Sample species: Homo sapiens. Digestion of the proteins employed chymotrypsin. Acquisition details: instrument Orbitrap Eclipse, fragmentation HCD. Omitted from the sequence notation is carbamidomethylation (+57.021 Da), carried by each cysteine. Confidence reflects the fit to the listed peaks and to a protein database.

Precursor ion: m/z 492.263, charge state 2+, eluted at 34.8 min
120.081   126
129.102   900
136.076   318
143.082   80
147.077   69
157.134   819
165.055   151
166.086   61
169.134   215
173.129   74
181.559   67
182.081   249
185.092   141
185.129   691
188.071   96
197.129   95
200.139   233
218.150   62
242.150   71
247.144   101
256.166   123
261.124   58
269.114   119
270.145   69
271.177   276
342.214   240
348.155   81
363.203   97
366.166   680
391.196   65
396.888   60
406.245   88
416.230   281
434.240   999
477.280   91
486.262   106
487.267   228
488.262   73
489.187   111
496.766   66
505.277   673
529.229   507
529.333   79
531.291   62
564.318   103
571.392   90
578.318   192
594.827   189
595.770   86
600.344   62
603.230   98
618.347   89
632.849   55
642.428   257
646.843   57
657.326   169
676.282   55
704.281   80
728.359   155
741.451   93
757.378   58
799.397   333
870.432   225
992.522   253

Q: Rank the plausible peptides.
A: IAAAKYPSY
Reliability: confident, 99%

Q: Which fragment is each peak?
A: 182.081 y1 +Y, 269.114 y2 +S, 366.166 y3 +P, 529.229 y4 +Y, 657.326 y5 +K, 728.359 y6 +A, 799.397 y7 +A, 870.432 y8 +A, 185.129 b2 +IA, 256.166 b3 +A, 348.155 y3-H2O, 391.196 y7-H2O 2+, 600.344 b6-H2O, 157.134 a2, 271.177 AAK internal, 342.214 AAAK internal, 363.203 AKY internal, 434.240 AAKY internal, 136.076 imm Y

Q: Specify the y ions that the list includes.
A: y1, y2, y3, y4, y5, y6, y7 and y8.